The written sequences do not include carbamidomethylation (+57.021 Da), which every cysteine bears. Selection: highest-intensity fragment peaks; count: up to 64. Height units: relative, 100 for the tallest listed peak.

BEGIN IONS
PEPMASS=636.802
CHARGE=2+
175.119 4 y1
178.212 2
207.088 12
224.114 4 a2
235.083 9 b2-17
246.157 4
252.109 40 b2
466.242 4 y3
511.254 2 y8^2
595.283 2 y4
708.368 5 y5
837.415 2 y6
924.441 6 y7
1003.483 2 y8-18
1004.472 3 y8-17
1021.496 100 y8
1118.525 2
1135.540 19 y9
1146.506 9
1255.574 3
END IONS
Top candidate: HNPSELEYQR [0.99]
Formula: C54H81N17O19
Theoretical neutral mass: 1271.5895 Da
Share of listed intensity explained: 86%
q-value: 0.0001
Stretches of unproven order: Y8-Q9

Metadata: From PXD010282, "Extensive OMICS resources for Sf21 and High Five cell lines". The study covers Spodoptera frugiperda and Trichoplusia ni. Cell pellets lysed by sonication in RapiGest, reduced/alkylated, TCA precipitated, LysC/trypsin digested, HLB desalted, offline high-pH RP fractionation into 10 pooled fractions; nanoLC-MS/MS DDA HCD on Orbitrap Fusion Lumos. The digesting enzyme was trypsin. Fragment m/z values are singly charged equivalents where a charge could be assigned, and as recorded otherwise.